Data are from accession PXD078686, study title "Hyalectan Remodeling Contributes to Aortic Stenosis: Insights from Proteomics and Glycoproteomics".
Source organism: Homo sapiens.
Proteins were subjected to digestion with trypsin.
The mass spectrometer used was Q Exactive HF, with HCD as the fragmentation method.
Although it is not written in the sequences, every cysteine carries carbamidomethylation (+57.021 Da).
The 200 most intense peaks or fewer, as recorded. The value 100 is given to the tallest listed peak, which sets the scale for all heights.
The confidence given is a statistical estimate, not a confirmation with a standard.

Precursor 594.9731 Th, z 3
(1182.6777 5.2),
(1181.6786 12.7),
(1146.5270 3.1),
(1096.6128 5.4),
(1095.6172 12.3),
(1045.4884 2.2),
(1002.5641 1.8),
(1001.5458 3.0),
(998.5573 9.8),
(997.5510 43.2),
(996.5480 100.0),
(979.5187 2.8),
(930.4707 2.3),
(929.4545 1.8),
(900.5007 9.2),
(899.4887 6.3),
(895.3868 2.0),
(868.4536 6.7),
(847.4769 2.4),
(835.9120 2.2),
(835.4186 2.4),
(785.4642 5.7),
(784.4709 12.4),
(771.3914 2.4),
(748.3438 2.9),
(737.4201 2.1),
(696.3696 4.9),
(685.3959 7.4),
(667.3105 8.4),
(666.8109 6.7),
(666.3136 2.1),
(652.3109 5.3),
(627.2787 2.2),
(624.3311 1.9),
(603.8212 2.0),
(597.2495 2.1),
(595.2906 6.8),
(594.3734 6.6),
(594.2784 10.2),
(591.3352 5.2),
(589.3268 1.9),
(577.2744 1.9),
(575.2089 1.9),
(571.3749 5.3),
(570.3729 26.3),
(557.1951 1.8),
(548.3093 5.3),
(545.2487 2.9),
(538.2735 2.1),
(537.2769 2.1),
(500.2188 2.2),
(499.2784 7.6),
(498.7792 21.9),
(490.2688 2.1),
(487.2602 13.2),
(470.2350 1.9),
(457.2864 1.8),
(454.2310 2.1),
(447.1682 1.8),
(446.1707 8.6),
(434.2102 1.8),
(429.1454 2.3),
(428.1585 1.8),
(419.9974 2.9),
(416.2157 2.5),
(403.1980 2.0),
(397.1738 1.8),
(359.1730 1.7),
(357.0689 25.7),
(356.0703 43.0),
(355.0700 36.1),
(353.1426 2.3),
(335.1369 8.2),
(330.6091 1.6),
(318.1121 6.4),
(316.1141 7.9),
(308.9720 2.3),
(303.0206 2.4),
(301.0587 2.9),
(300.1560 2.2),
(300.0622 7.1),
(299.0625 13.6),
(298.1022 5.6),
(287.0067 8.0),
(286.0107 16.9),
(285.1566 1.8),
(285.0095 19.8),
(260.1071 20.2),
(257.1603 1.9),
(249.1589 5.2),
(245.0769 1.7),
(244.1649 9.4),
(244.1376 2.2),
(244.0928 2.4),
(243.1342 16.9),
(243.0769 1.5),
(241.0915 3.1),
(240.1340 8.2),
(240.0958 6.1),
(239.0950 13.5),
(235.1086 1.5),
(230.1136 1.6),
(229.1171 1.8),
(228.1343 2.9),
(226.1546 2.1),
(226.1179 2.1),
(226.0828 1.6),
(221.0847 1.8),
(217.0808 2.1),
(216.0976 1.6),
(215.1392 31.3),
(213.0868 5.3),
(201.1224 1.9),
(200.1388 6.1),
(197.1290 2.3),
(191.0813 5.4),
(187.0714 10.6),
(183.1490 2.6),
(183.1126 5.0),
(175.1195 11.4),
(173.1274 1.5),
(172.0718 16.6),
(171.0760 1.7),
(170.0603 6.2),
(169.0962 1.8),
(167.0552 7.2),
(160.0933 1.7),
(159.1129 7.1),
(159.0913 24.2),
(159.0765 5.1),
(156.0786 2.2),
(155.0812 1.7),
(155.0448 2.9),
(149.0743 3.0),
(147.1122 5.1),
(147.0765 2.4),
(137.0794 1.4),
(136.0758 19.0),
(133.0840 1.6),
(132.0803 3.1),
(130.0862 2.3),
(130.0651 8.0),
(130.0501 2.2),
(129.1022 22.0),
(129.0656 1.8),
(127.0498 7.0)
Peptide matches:
* IEGEMQVPDVDIRGPK: 0.99
Error: -0.4 ppm; Intensity explained: 39%; Backbone bonds with an ion: 12 of 15; Protein match: Neuroblast differentiation-associated protein AHNAK (AHNAK, Q09666); Location: 1092-1107; Observed mass: 1781.897 Da
Assignments:
129.10: y(1)-H2O
130.09: y(1)-NH3
147.11: y(1)
215.14: a(2)
226.15: y(2)-H2O
243.13: b(2)
244.14: b(2) isotope
244.16: y(2)
298.10: int EGE-H2O
300.16: b(3)
316.11: int EGE
318.11: int GEM
359.17: int MQV
446.17: int GEMQ
457.29: y(4)
490.27: y(9)-NH3 2+
498.78: y(9) 2+
499.28: y(9) 2+ isotope
548.31: y(10) 2+
570.37: y(5)
571.37: y(5) isotope
603.82: y(11)-NH3 2+
685.40: y(6)
696.37: int PDVDIR
784.47: y(7)
835.42: y(15) 2+
899.49: y(8)
979.52: y(9)-NH3
996.55: y(9)
997.55: y(9) isotope
998.56: y(9) 2nd isotope
1095.62: y(10)
1096.61: y(10) isotope